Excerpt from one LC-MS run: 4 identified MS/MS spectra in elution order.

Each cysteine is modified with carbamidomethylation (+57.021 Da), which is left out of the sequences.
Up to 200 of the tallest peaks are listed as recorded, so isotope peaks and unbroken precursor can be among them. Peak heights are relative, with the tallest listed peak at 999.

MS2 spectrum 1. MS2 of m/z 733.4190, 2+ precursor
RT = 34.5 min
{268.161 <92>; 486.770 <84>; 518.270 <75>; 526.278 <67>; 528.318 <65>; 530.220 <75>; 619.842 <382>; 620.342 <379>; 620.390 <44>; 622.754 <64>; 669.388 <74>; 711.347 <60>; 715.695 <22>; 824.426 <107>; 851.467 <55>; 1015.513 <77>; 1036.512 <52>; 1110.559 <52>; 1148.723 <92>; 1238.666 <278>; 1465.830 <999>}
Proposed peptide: KVPGLFIGQHAGGGK, 0.90
Error: +2.3 ppm | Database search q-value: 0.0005
Marked peaks:
526.278	y6
711.347	y8
824.426	y9
1238.666	y13
619.842	y13²⁺
1465.830	p
528.318	internal PGLFI
620.342	y13²⁺ isotope

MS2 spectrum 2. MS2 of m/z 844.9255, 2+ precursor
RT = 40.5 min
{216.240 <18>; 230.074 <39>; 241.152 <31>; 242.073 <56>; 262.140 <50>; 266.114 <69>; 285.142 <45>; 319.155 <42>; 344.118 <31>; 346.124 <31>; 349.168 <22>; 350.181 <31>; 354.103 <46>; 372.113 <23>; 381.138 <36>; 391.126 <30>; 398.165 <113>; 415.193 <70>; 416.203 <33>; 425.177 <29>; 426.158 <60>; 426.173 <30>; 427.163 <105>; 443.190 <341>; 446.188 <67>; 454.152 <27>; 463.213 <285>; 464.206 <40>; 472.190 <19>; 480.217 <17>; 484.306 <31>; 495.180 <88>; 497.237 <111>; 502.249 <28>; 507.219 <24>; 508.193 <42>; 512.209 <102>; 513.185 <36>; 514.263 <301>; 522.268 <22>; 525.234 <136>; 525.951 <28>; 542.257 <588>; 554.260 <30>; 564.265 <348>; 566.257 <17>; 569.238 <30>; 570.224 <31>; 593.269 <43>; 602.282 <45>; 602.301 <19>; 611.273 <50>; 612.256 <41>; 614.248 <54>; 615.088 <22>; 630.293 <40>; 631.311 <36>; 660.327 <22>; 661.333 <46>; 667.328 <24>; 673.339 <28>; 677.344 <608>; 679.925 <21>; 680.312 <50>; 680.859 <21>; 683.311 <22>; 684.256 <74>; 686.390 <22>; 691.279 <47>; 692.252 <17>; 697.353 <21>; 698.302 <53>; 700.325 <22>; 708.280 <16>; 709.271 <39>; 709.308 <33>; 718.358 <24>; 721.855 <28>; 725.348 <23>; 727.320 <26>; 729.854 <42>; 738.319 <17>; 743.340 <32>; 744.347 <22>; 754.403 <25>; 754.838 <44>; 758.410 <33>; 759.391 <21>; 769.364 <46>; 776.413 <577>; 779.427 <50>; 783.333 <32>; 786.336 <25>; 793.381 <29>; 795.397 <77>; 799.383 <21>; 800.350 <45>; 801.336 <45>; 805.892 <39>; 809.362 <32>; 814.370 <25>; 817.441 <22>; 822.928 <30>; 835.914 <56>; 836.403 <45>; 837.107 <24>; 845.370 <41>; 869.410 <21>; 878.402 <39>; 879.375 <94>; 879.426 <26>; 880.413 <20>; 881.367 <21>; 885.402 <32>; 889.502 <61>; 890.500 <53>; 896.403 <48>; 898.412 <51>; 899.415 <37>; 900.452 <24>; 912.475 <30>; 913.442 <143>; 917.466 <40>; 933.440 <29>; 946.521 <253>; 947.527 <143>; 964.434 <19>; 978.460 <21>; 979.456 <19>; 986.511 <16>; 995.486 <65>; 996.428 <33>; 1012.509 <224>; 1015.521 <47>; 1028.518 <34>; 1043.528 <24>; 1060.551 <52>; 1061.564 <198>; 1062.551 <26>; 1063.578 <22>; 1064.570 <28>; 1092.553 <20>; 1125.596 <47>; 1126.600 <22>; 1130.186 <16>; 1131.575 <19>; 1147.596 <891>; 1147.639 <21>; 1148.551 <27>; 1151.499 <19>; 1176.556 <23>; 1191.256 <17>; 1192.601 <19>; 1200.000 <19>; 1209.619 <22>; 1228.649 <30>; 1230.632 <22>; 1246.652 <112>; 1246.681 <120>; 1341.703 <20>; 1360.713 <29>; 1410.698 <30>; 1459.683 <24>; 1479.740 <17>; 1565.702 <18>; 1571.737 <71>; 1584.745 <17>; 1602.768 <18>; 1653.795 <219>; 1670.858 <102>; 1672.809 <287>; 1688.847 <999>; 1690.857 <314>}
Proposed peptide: VNDNVSNGIVLTNSDK, 0.99
Error: -0.7 ppm | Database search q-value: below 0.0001
Marked peaks:
262.140	y2
349.168	y3
463.213	y4
564.265	y5
677.344	y6
776.413	y7
889.502	y8
946.521	y9
1060.551	y10
1147.596	y11
1246.652	y12
1360.713	y13
680.859	y13²⁺
795.397	y15²⁺
443.190	b4
542.257	b5
743.340	b7
800.350	b8
913.442	b9
1012.509	b10
1125.596	b11
446.188	y4-NH3
660.327	y6-NH3
758.410	y7-H2O
759.391	y7-NH3
1043.528	y10-NH3
522.268	y10-NH3²⁺
1228.649	y12-H2O
729.854	y14-NH3²⁺
1571.737	y15-H2O
425.177	b4-H2O
426.158	b4-NH3
525.234	b5-NH3
611.273	b6-H2O
612.256	b6-NH3
783.333	b8-NH3
896.403	b9-NH3
995.486	b10-NH3
1209.619	b12-NH3
1410.698	b14-NH3
415.193	a4
514.263	a5
835.914	p-H2O²⁺
836.403	p-NH3²⁺
1688.847	p
344.118	internal NDN
744.347	b7 isotope
890.500	y8 isotope
947.527	y9 isotope
1126.600	b11 isotope

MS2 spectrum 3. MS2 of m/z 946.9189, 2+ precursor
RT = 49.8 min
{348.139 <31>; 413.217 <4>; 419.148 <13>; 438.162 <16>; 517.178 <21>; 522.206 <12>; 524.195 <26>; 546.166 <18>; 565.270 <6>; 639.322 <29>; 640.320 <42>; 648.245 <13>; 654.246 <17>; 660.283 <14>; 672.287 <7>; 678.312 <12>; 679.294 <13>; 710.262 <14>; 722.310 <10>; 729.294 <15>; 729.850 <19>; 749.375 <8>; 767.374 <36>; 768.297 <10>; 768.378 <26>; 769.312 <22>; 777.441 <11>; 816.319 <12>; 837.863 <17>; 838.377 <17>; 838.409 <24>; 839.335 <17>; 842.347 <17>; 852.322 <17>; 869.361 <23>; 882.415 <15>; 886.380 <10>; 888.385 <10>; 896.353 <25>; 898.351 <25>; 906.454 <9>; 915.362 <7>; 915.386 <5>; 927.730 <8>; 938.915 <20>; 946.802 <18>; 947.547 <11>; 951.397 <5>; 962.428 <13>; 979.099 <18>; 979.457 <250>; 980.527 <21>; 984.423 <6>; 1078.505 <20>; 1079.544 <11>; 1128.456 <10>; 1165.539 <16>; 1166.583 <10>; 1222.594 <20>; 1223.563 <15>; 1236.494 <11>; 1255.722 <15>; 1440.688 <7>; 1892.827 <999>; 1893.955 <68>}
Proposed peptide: SMSMSFGSVPDQPETHR, 0.90
Error: +2.1 ppm | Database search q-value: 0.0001
Marked peaks:
639.322	y5
767.374	y6
882.415	y7
979.457	y8
1078.505	y9
1165.539	y10
1222.594	y11
749.375	y6-H2O
962.428	y8-NH3
419.148	b4-H2O
710.262	b7-H2O
896.353	b9-H2O
1236.494	b12-H2O
1892.827	p
768.378	y6 isotope

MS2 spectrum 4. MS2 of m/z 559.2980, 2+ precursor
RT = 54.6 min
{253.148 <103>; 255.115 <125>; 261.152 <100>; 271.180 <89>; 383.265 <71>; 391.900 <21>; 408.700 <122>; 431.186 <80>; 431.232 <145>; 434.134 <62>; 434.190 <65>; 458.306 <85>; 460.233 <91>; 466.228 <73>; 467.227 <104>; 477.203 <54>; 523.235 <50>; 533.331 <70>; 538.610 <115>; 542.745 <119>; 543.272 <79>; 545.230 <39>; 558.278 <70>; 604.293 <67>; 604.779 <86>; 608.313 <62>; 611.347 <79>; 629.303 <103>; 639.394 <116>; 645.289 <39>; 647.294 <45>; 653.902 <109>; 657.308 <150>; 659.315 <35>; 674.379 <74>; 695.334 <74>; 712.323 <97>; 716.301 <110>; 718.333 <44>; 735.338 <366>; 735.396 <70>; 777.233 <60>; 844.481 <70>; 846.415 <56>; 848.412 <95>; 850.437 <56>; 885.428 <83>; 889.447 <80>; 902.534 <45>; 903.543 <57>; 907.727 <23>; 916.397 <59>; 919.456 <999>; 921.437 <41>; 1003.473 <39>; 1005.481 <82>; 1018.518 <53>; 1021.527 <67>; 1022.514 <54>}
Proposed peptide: VVALMDDLNK, 0.99
Error: -3.1 ppm | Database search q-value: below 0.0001
Marked peaks:
261.152	y2
604.293	y5
735.338	y6
848.412	y7
919.456	y8
460.233	y8²⁺
1018.518	y9
383.265	b4

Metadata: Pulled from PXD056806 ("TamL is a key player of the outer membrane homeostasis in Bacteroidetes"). Sample origin: Flavobacterium johnsoniae. Recorded for this sample: medium: CYE medium. Protein cleavage by trypsin. The experiment used timsTOF Pro as its mass spectrometer.